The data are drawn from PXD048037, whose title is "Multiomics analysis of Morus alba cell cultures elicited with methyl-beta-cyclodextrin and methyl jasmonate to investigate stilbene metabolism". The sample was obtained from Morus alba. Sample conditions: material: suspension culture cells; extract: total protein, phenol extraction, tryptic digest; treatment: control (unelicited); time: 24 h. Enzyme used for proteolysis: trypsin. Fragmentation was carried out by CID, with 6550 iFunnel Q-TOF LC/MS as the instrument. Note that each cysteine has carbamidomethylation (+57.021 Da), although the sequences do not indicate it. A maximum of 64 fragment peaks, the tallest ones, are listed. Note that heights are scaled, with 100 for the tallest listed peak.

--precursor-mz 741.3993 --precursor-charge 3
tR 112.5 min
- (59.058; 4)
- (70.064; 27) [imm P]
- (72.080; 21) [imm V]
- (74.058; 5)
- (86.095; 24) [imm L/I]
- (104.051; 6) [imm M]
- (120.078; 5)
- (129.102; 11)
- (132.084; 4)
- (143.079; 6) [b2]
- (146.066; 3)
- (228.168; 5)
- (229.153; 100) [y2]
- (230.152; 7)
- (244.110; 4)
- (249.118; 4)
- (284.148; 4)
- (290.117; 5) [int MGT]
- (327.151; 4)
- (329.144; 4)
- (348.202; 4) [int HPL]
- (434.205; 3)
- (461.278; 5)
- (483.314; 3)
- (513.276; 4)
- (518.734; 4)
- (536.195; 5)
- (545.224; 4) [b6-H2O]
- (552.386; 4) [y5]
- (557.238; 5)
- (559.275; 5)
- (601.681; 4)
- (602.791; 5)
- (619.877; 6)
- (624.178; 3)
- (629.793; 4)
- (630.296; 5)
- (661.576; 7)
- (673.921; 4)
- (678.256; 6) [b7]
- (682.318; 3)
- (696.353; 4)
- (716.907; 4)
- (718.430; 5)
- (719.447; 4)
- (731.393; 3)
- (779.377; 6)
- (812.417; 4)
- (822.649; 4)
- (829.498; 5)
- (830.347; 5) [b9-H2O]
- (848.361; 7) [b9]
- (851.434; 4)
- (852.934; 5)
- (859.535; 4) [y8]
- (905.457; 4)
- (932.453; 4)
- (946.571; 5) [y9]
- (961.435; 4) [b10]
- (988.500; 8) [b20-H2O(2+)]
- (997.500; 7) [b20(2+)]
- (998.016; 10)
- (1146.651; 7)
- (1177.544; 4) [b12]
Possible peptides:
1. AAMGTMDGIIDTVSAVHPLLPL (0.80)
Observed mass: 2221.176 Da